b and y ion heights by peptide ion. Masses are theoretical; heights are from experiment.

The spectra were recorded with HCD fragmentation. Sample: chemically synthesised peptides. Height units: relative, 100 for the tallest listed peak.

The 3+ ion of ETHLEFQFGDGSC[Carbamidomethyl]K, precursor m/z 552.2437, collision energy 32
147.11 20 y(1)
307.14 27 y(2)
368.16 20 b(3)
385.66 9 y(7)++
394.18 12 y(3)
451.20 45 y(4)
481.24 24 b(4)
566.22 29 y(5)
610.28 46 b(5)
623.25 100 y(6)
757.35 25 b(6)
763.34 20 y(13)++
770.31 53 y(7)
885.41 25 b(7)

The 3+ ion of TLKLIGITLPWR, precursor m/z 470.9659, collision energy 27
175.12 8 y(1)
215.14 10 b(2)
229.63 24 y(3)++
286.17 2 y(4)++
361.20 3 y(2)
420.78 3 b(8)++
456.32 3 b(4)
458.25 100 y(3)
569.40 5 b(5)
571.34 13 y(4)
598.88 2 y(10)++
626.42 23 b(6)
672.38 25 y(5)
739.51 11 b(7)
840.56 13 b(8)

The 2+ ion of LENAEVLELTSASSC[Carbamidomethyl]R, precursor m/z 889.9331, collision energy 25
175.12 4 y(1)
243.13 11 b(2)
335.15 5 y(2)
357.18 13 b(3)
422.18 15 y(3)
428.21 17 b(4)
509.21 31 y(4)
557.26 29 b(5)
580.25 25 y(5)
656.33 42 b(6)
667.28 56 y(6)
768.33 80 y(7)
768.87 4 y(14)++
769.41 19 b(7)
833.39 1 y(15)++
881.41 95 y(8)
898.45 24 b(8)
1010.46 81 y(9)
1112.58 13 b(10)
1123.54 100 y(10)
1222.61 42 y(11)
1351.65 21 y(12)
1357.68 2 b(13)
1422.69 7 y(13)
1536.73 5 y(14)

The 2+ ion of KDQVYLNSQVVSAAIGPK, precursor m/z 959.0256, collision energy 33
147.11 17 y(1)
244.13 34 b(2)
244.17 64 y(2)
301.19 100 y(3)
372.19 13 b(3)
414.27 53 y(4)
471.26 40 b(4)
485.31 41 y(5)
556.35 34 y(6)
588.31 11 b(10)++
634.32 23 b(5)
643.38 66 y(7)
742.45 46 y(8)
747.40 31 b(6)
841.51 24 y(9)
861.45 11 b(7)
969.57 34 y(10)
1056.60 55 y(11)
1170.65 87 y(12)
1175.61 14 b(10)
1274.67 12 b(11)
1283.73 73 y(13)
1361.71 14 b(12)
1446.80 94 y(14)
1545.86 19 y(15)

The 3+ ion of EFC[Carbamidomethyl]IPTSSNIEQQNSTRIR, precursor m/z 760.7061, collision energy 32
175.12 7 y(1)
277.12 2 b(2)
437.15 8 b(3)
723.38 3 y(12)++
766.89 5 y(13)++
817.42 6 y(14)++
865.94 100 y(15)++
922.48 9 y(16)++
1002.50 11 y(17)++

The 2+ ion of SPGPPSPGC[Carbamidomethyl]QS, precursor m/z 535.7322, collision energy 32
106.05 18 y(1)
185.09 10 b(2)
234.11 19 y(2)
242.11 10 b(3)
339.17 41 b(4)
394.14 7 y(3)
436.22 26 b(5)
523.25 100 b(6)
548.21 49 y(5)
635.25 3 y(6)
677.33 69 b(8)
732.30 3 y(7)
837.36 43 b(9)
965.41 8 b(10)

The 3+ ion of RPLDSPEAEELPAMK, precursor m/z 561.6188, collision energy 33
147.11 15 y(1)
223.63 4 y(4)++
241.64 1 b(4)++
254.16 4 b(2)
278.15 15 y(2)
280.17 3 y(5)++
285.16 4 b(5)++
333.68 11 b(6)++
349.19 8 y(3)
367.25 6 b(3)
398.20 13 b(7)++
409.21 2 y(7)++
433.72 11 b(8)++
446.24 100 y(4)
482.27 36 b(4)
498.24 6 b(9)++
557.78 8 y(10)++
559.33 29 y(5)
562.76 3 b(10)++
569.30 98 b(5)
666.36 3 b(6)
688.37 41 y(6)
795.40 75 b(7)
817.41 32 y(7)
866.44 29 b(8)
888.45 29 y(8)
995.48 10 b(9)
1017.49 7 y(9)
1124.52 11 b(10)
1237.61 2 b(11)

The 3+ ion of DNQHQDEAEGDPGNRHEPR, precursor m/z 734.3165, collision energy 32
272.17 24 y(2)
481.75 100 y(8)++
495.19 4 b(4)
567.77 3 y(10)++
623.25 3 b(5)
732.33 2 y(13)++
738.28 2 b(6)
789.85 5 y(14)++
853.88 5 y(15)++
867.32 3 b(7)
922.41 5 y(16)++
938.36 2 b(8)
962.49 4 y(8)
965.39 4 b(17)++
1124.42 2 b(10)
1239.45 13 b(11)

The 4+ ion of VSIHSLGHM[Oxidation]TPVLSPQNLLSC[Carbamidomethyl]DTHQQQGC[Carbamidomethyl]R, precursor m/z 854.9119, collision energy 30
175.12 11 y(1)
187.11 7 b(2)
335.15 4 y(2)
392.17 17 y(3)
416.23 29 b(8)++
437.25 18 b(4)
457.21 10 y(7)++
489.74 46 b(9)++
507.73 15 y(8)++
520.23 17 y(4)
524.28 11 b(5)
540.27 73 b(10)++
565.24 4 y(9)++
588.80 12 b(11)++
637.37 9 b(6)
638.33 52 b(12)++
647.96 39 y(16)+++
648.29 77 y(5)
676.97 6 y(17)+++
688.78 23 y(11)++
694.39 8 b(7)
694.87 18 b(13)++
738.39 14 b(14)++
745.32 27 y(12)++
776.35 28 y(6)
780.04 10 y(20)+++
801.86 16 y(13)++
831.45 16 b(8)
858.88 30 y(14)++
913.41 14 y(7)
922.91 6 y(15)++
971.44 100 y(16)++
978.48 8 b(9)
1014.45 15 y(8)
1014.95 41 y(17)++
1071.49 30 y(18)++
1079.53 21 b(10)
1121.03 6 y(19)++
1129.48 8 y(9)
1169.55 36 y(20)++
1220.08 8 y(21)++
1275.65 7 b(12)
1289.51 10 y(10)
1376.54 26 y(11)
1388.74 6 b(13)
1475.77 4 b(14)
1489.63 13 y(12)

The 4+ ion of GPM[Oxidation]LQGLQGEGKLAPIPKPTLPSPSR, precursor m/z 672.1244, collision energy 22
155.08 7 b(2)
175.12 1 y(1)
272.15 4 y(5)++
302.12 20 b(3)
328.69 1 y(6)++
359.20 1 y(3)
415.20 26 b(4)
427.74 41 y(8)++
430.59 4 y(12)+++
446.24 1 y(4)
491.79 1 y(9)++
534.66 1 y(15)+++
540.31 20 y(10)++
553.67 12 y(16)+++
596.68 2 y(17)+++
596.86 1 y(11)++
600.28 3 b(6)
606.81 2 b(12)++
611.34 2 b(18)+++
615.69 13 y(18)+++
643.69 1 b(19)+++
645.38 55 y(12)++
656.37 100 y(6)
658.38 39 y(19)+++
663.35 15 b(13)++
680.90 12 y(13)++
696.07 7 y(20)+++
698.87 31 b(14)++
713.37 5 b(7)
715.07 80 b(21)+++
715.08 80 y(21)+++
737.44 9 y(14)++
747.39 2 b(15)++
757.42 3 y(7)
757.77 49 y(22)+++
795.46 45 y(23)+++
803.93 15 b(16)++
830.00 2 y(16)++
841.42 3 b(8)
844.47 17 y(24)+++
852.46 1 b(17)++
854.47 20 y(8)
898.45 1 b(9)
916.51 5 b(18)++
923.03 2 y(18)++
987.06 2 y(19)++
1027.49 2 b(10)
1072.10 1 b(21)++
1072.12 1 y(21)++
1079.62 2 y(10)
1396.73 1 b(14)

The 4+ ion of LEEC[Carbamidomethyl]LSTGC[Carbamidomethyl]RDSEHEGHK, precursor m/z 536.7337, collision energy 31
147.11 10 y(1)
203.10 6 y(5)+++
243.13 74 b(2)
304.15 4 y(5)++
341.19 5 y(3)
372.18 5 b(3)
412.19 8 y(7)++
470.24 7 y(4)
471.54 4 y(12)+++
500.55 17 y(13)+++
538.24 14 y(14)+++
591.59 29 y(15)+++
607.29 4 y(5)
627.77 5 y(10)++
634.60 23 y(16)+++
645.29 3 b(5)
656.28 26 y(11)++
677.61 10 y(17)+++
706.80 29 y(12)++
750.32 100 y(13)++
806.86 55 y(14)++
886.88 20 y(15)++

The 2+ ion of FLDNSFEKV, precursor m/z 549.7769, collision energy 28
118.09 11 y(1)
246.18 16 y(2)
261.16 100 b(2)
375.22 6 y(3)
376.19 5 b(3)
476.24 4 y(8)++
522.29 7 y(4)
609.32 9 y(5)
723.37 15 y(6)
838.39 92 y(7)
951.48 21 y(8)

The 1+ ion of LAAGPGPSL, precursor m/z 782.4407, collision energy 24
313.19 1 b(4)
316.19 10 y(3)
373.21 2 y(4)
410.24 3 b(5)
467.26 20 b(6)
470.26 100 y(5)
527.28 77 y(6)
564.31 3 b(7)
598.32 54 y(7)
651.35 14 b(8)
669.36 5 y(8)

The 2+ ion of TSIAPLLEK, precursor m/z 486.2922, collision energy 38
147.11 20 y(1)
189.09 45 b(2)
276.16 29 y(2)
300.19 16 y(5)++
302.17 6 b(3)
335.71 1 y(6)++
373.21 2 b(4)
389.24 59 y(3)
502.32 17 y(4)
583.34 1 b(6)
599.38 100 y(5)
670.41 60 y(6)
696.43 1 b(7)
783.50 12 y(7)
870.53 5 y(8)